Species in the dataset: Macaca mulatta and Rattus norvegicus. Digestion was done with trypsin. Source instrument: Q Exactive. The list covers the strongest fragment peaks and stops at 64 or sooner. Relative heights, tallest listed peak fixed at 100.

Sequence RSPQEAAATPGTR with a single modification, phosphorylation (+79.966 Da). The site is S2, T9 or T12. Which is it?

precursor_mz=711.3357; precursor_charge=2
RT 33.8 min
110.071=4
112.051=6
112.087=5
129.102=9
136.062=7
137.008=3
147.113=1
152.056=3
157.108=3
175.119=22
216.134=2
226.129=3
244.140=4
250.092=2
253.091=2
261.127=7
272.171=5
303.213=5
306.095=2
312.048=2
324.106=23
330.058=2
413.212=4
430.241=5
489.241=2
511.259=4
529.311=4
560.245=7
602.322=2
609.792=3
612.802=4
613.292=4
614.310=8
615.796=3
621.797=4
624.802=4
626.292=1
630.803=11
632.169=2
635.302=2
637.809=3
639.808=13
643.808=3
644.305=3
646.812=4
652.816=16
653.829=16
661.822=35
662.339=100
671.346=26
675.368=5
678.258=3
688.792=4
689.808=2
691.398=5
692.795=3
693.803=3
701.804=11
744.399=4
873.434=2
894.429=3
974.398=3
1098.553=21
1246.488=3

With the modification on S2 there is a fit to b2+ at 324.106, y8+ at 744.399 and y11+ at 1098.553; with it on T9 there is not. b2+ at 324.106, y4+ at 430.241 and y11+ at 1098.553 will fit S2 but will not fit T12. The modification resides on S2; written in full, RS(ph)PQEAAATPGTR.

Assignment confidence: good
Peak identities: 112.087 [imm(R-NH3)], 157.108 [y1-H2O+], 175.119 [y1+], 226.129 [b2-H3PO4+], 306.095 [b2-H2O+], 324.106 [b2+], 413.212 [y4-NH3+], 430.241 [y4+], 602.322 [y6+], 662.339 [parent-H3PO4++], 678.258 [b5+], 744.399 [y8+], 873.434 [y9+], 974.398 [b9-H2O+], 1098.553 [y11+]